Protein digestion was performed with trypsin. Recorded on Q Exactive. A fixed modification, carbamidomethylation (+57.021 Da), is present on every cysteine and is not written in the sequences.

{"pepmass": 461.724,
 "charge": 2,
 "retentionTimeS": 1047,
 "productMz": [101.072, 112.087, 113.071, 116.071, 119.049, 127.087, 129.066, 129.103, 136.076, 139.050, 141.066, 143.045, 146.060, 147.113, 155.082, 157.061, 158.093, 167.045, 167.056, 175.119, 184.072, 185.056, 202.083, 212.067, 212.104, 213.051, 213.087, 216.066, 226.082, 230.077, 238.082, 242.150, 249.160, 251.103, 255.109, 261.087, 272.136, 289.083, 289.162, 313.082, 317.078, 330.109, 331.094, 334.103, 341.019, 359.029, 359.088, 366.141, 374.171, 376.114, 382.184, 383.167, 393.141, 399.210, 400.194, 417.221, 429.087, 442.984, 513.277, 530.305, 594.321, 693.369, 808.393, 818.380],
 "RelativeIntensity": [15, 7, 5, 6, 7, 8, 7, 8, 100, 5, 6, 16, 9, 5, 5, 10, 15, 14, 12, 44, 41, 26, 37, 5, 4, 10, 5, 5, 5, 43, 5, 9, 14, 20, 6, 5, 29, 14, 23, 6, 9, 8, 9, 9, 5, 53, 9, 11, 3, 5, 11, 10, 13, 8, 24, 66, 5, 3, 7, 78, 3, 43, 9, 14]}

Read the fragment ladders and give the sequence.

A precursor at m/z 461.724 with charge 2+ means a neutral mass of 921.433 Da.

In the y series, reading runs from the C-terminus and begins at water plus a proton (19.018):
y1 175.119: +156.101 = R
y2 289.162: +114.043 = N
y3 417.221: +128.059 = Q
y4 530.305: +113.084 = L/I
y5 693.369: +163.064 = Y
y6 808.393: +115.024 = D
Step from the final y ion to the whole peptide (MH+): 114.05 = N

b series, reading in from the N-terminus, initial value a proton (1.007):
b2 230.077: +229.070 = a mass that would fit D + N
b3 393.141: +163.064 = Y

Record: peptide NDYLQNR, matched; mass 921.430 Da, calculated. Telling L from I takes more than these masses.

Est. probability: 99%
Identified fragments: y1 = 175.119; y2 = 289.162; y3 = 417.221; y4 = 530.305; y5 = 693.369; y6 = 808.393; b2 = 230.077; b3 = 393.141; y1-NH3 = 158.093; y2-NH3 = 272.136; y3-H2O = 399.210; y3-NH3 = 400.194; y4-NH3 = 513.277; b2-H2O = 212.067; b2-NH3 = 213.051; b3-NH3 = 376.114; a2 = 202.083; internal LQ = 242.150; imm Q = 101.072; imm R-NH3 = 112.087; imm Y = 136.076